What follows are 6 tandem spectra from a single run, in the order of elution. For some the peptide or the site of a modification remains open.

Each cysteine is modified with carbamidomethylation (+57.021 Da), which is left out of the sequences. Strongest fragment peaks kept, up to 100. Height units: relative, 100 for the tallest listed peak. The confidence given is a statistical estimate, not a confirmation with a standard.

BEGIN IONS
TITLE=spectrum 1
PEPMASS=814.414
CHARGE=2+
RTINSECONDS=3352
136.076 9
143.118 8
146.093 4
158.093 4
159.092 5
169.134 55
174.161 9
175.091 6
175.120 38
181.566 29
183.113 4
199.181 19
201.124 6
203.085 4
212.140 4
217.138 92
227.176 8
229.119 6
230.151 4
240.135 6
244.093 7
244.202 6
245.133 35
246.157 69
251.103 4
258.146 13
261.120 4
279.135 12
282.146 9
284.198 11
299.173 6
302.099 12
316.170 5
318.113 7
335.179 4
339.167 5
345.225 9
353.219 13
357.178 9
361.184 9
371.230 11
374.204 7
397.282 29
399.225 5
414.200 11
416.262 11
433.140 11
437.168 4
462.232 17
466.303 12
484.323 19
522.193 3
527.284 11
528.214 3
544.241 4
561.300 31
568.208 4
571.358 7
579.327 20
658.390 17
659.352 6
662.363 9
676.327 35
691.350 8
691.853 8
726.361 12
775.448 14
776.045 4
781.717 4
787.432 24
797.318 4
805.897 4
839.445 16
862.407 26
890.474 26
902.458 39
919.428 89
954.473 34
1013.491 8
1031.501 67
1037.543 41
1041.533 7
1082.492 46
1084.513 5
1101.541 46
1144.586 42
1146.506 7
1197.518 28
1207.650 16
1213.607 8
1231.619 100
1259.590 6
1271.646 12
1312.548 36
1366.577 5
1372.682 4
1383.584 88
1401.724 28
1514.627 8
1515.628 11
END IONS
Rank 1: IDQK(+42.01)FDLM(+15.99)YAK(+42.01)R
Conf.: 0.90
Lower-ranked matches: none
What each peak is: 175.12 y1 | 345.23 y2 | 416.26 y3 | 579.33 y4 | 726.36 y5 | 839.45 y6 | 954.47 y7 | 1101.54 y8 | 1271.65 y9 | 229.12 b2 | 357.18 b3 | 527.28 b4 | 902.46 b7 | 158.09 y1-NH3 | 662.36 y5-CH4SO | 775.45 y6-CH4SO | 890.47 y7-CH4SO | 1037.54 y8-CH4SO | 1084.51 y8-NH3 | 1207.65 y9-CH4SO | 691.35 y10-H2O^2 | 339.17 b3-H2O | 201.12 a2 | 805.90 parent-NH3^2 | 414.20 int(DQK(+42.01)) | 136.08 imm. Y | 143.12 imm. K(ac) | 691.85 y10-H2O^2 iso1

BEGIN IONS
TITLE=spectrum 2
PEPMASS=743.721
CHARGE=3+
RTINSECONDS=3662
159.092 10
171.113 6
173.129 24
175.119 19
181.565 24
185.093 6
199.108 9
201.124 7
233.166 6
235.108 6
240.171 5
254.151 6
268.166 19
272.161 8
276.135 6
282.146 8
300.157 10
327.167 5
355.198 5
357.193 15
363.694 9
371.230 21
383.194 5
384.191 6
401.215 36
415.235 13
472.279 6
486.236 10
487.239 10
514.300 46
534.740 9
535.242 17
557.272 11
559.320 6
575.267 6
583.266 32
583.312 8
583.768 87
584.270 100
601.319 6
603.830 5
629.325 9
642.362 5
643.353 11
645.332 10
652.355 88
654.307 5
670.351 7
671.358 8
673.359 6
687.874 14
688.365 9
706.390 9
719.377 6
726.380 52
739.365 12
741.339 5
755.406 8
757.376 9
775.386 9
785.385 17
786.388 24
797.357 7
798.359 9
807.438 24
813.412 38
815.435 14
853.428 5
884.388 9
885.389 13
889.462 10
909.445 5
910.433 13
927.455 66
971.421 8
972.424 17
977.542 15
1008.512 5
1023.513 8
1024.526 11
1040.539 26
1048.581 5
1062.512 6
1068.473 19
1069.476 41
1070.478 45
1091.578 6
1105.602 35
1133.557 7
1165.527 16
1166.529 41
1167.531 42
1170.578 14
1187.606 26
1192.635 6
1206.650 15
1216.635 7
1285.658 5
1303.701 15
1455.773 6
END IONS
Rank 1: SIK(+42.01)TESSPK(+42.01)FLNSPDLPER
Conf.: 0.90
Lower-ranked matches: none
What each peak is: 175.12 y1 | 401.22 y3 | 514.30 y4 | 629.33 y5 | 726.38 y6 | 363.69 y6^2 | 813.41 y7 | 927.46 y8 | 1040.54 y9 | 1187.61 y10 | 201.12 b2 | 371.23 b3 | 472.28 b4 | 601.32 b5 | 775.39 b7 | 384.19 y3-NH3 | 909.45 y8-H2O | 910.43 y8-NH3 | 1023.51 y9-NH3 | 1170.58 y10-NH3 | 719.38 y12-NH3^2 | 583.31 b5-H2O | 757.38 b7-H2O | 1024.53 b9-H2O | 173.13 a2 | 355.20 int(SPK(+42.01)) | 415.24 int(PK(+42.01)F) | 642.36 int(PK(+42.01)FLN)

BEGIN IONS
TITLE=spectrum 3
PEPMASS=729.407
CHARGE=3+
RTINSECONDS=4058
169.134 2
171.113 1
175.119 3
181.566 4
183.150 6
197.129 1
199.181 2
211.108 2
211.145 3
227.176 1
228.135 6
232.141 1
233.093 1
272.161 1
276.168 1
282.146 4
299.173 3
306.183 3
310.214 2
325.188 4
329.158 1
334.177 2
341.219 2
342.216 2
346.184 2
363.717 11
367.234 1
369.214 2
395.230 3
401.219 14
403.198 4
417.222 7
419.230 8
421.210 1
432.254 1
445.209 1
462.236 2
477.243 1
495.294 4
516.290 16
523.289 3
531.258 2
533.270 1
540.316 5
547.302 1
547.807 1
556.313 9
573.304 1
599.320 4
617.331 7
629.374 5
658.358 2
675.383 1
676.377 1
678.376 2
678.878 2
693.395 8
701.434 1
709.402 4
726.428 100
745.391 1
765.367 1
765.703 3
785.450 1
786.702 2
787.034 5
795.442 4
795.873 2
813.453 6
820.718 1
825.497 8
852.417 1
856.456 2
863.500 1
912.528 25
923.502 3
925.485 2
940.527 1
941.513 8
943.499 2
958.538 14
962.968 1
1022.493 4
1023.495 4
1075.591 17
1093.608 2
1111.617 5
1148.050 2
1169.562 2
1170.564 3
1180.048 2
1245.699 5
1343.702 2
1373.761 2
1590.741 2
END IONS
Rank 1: FTK(+42.01)PTPVQK(+42.01)YSVPIVANGR
Conf.: 0.85
Lower-ranked matches: none
What each peak is: 175.12 y1 | 232.14 y2 | 346.18 y3 | 417.22 y4 | 629.37 y6 | 726.43 y7 | 363.72 y7^2 | 825.50 y8 | 912.53 y9 | 1075.59 y10 | 1245.70 y11 | 1373.76 y12 | 785.45 y14^2 | 419.23 b3 | 617.33 b5 | 813.45 b7 | 941.51 b8 | 1111.62 b9 | 556.31 b9^2 | 329.16 y3-NH3 | 709.40 y7-NH3 | 678.38 y12-H2O^2 | 401.22 b3-H2O | 599.32 b5-H2O | 795.44 b7-H2O | 923.50 b8-H2O | 1093.61 b9-H2O | 547.30 b9-H2O^2 | 1343.70 b11-H2O | 169.13 int(PV-CO) | 171.11 int(VA) | 183.15 int(PI-CO) | 197.13 int(PV) | 211.15 int(PI) | 228.14 int(VQ) | 272.16 int(TK(+42.01)) | 299.17 int(QK(+42.01)) | 306.18 int(K(+42.01)Y-CO) | 310.21 int(VPI) | 325.19 int(PVQ) | 334.18 int(K(+42.01)Y) | 369.21 int(TK(+42.01)P) | 395.23 int(PTPV) | 403.20 int(K(+42.01)YS-H2O) | 421.21 int(K(+42.01)YS) | 462.24 int(QK(+42.01)Y) | 495.29 int(PVQK(+42.01)) | 523.29 int(PTPVQ) | 658.36 int(PVQK(+42.01)Y) | 693.40 int(PTPVQK(+42.01)) | 745.39 int(PVQK(+42.01)YS) | 547.81 b9-H2O^2 iso1 | 678.88 y12-H2O^2 iso1

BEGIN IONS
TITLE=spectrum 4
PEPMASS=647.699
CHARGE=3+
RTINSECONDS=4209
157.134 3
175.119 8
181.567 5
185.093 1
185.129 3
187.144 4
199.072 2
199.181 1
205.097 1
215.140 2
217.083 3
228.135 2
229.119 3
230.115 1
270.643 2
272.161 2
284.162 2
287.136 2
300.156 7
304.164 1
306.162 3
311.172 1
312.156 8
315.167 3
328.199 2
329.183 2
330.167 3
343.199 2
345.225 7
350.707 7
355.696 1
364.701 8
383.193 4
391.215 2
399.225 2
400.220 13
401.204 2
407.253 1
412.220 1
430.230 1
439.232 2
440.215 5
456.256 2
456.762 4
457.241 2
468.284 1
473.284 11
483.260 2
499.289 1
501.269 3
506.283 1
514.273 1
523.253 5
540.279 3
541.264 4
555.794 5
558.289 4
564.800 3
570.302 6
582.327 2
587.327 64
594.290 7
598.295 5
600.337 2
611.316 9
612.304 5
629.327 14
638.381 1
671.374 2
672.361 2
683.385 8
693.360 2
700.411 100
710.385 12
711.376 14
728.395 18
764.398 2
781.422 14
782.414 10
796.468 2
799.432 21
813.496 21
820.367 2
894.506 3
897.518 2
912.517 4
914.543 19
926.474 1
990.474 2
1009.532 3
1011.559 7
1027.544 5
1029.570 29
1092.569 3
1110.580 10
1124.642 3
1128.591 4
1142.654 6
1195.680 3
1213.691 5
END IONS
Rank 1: QTGK(+42.01)TAVALDTILNQK(+42.01)R
Conf.: 0.85
Lower-ranked matches: none
What each peak is: 175.12 y1 | 345.23 y2 | 473.28 y3 | 587.33 y4 | 700.41 y5 | 350.71 y5^2 | 813.50 y6 | 407.25 y6^2 | 914.54 y7 | 1029.57 y8 | 1142.65 y9 | 1213.69 y10 | 230.12 b2 | 287.14 b3 | 457.24 b4 | 558.29 b5 | 629.33 b6 | 315.17 b6^2 | 728.40 b7 | 364.70 b7^2 | 799.43 b8 | 400.22 b8^2 | 912.52 b9 | 456.76 b9^2 | 1027.54 b10 | 514.27 b10^2 | 1128.59 b11 | 564.80 b11^2 | 328.20 y2-NH3 | 456.26 y3-NH3 | 570.30 y4-NH3 | 683.39 y5-NH3 | 796.47 y6-NH3 | 897.52 y7-NH3 | 1011.56 y8-H2O | 506.28 y8-H2O^2 | 1124.64 y9-H2O | 1195.68 y10-H2O | 439.23 b4-H2O | 440.22 b4-NH3 | 540.28 b5-H2O | 541.26 b5-NH3 | 270.64 b5-H2O^2 | 611.32 b6-H2O | 612.30 b6-NH3 | 306.16 b6-H2O^2 | 710.39 b7-H2O | 355.70 b7-H2O^2 | 781.42 b8-H2O | 391.22 b8-H2O^2 | 894.51 b9-H2O | 1009.53 b10-H2O | 1110.58 b11-H2O | 555.79 b11-H2O^2 | 157.13 int(AL-CO) | 185.13 int(AL) | 187.14 int(TI-CO) | 199.07 int(DT-H2O) | 215.14 int(TI) | 217.08 int(DT) | 228.14 int(GK(+42.01)) | 229.12 int(LD) | 272.16 int(K(+42.01)T) | 300.16 int(ALD) | 311.17 int(TGK(+42.01)-H2O) | 312.16 int(LDT-H2O) | 329.18 int(TGK(+42.01)) | 330.17 int(LDT) | 343.20 int(K(+42.01)TA) | 399.23 int(VALD) | 401.20 int(ALDT) | 430.23 int(TGK(+42.01)T)

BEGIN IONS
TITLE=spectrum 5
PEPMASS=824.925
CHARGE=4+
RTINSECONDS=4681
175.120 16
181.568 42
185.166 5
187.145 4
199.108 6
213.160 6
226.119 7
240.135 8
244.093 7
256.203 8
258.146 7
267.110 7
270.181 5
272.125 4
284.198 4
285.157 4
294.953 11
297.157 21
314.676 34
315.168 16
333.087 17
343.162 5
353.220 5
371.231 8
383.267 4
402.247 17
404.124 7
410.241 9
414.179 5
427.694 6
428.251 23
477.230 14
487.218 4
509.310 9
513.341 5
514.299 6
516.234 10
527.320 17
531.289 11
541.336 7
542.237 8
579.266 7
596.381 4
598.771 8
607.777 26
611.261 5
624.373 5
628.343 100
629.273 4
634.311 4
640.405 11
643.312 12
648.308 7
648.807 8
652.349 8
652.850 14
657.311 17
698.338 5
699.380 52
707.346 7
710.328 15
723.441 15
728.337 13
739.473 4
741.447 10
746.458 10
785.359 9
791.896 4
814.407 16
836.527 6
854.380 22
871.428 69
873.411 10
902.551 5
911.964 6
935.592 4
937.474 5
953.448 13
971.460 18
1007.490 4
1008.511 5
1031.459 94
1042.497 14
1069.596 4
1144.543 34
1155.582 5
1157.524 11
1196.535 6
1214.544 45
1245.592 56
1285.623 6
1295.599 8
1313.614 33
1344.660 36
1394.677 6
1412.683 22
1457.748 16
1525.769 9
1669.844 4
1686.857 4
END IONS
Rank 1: EHFQSVGSVADGVVIGSK(+42.01)IVTLCGDAPEGK(+42.01)R
Conf.: 0.90
Lower-ranked matches: none
What each peak is: 175.12 y1 | 402.25 y3 | 531.29 y4 | 628.34 y5 | 314.68 y5^2 | 699.38 y6 | 814.41 y7 | 871.43 y8 | 1031.46 y9 | 516.23 y9^2 | 1144.54 y10 | 1245.59 y11 | 1344.66 y12 | 1457.75 y13 | 267.11 b2 | 414.18 b3 | 542.24 b4 | 629.27 b5 | 728.34 b6 | 785.36 b7 | 971.46 b9 | 1042.50 b10 | 1157.52 b11 | 579.27 b11^2 | 1214.54 b12 | 607.78 b12^2 | 1313.61 b13 | 657.31 b13^2 | 1412.68 b14 | 1525.77 b15 | 791.90 b16^2 | 611.26 b5-H2O | 710.33 b6-H2O | 854.38 b8-H2O | 427.69 b8-H2O^2 | 953.45 b9-H2O | 477.23 b9-H2O^2 | 1196.54 b12-H2O | 598.77 b12-H2O^2 | 1295.60 b13-H2O | 648.31 b13-H2O^2 | 1394.68 b14-H2O | 698.34 b14-NH3^2 | 1285.62 a13 | 185.17 int(VI-CO) | 213.16 int(VI) | 240.14 int(SK(+42.01)-H2O) | 244.09 int(ADG) | 256.20 int(K(+42.01)I-CO) | 258.15 int(SK(+42.01)) | 270.18 int(VIG) | 272.13 int(DGV) | 284.20 int(K(+42.01)I) | 297.16 int(QSV-H2O) | 315.17 int(QSV) | 333.09 int(CGD) | 343.16 int(VADG) | 353.22 int(SK(+42.01)I-H2O) | 371.23 int(SK(+42.01)I) | 383.27 int(K(+42.01)IV) | 404.12 int(CGDA) | 428.25 int(IGSK(+42.01)) | 648.81 b13-H2O^2 iso1

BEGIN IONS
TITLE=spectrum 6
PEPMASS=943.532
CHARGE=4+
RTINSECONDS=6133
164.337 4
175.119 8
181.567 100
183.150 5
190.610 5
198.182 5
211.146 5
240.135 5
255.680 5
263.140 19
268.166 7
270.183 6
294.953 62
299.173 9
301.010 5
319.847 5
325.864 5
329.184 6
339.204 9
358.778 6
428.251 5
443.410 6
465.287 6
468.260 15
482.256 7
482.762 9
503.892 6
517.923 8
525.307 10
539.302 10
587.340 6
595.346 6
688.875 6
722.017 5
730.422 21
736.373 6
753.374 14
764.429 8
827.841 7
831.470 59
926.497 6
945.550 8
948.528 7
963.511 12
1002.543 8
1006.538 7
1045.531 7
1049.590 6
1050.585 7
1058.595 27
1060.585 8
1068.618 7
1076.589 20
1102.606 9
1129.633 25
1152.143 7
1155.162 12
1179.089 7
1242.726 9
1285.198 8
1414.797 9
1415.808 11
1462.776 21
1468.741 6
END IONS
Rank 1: AM(+15.99)QVHK(+42.01)PILLEGSPGVGK(+42.01)TSLITALANITGNK(+42.01)LTR
Conf.: 0.35
Lower-ranked matches: none
What each peak is: 175.12 y1 | 730.42 y6 | 831.47 y7 | 1058.60 y9 | 1129.63 y10 | 1242.73 y11 | 1414.80 y13 | 1155.16 y22^2 | 753.37 b6 | 963.51 b8 | 482.26 b8^2 | 1076.59 b9 | 595.35 b10^2 | 1462.78 b13 | 299.17 int(LAN) | 329.18 int(GK(+42.01)T) | 428.25 int(VGK(+42.01)T) | 1415.81 y13 iso1

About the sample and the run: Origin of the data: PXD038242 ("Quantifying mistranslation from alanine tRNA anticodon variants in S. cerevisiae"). This sample is of Saccharomyces cerevisiae origin. Sample conditions: material: cells; medium: medium lacking leucine and uracil. Digestion: trypsin. Which instrument and fragmentation? Orbitrap Eclipse and HCD.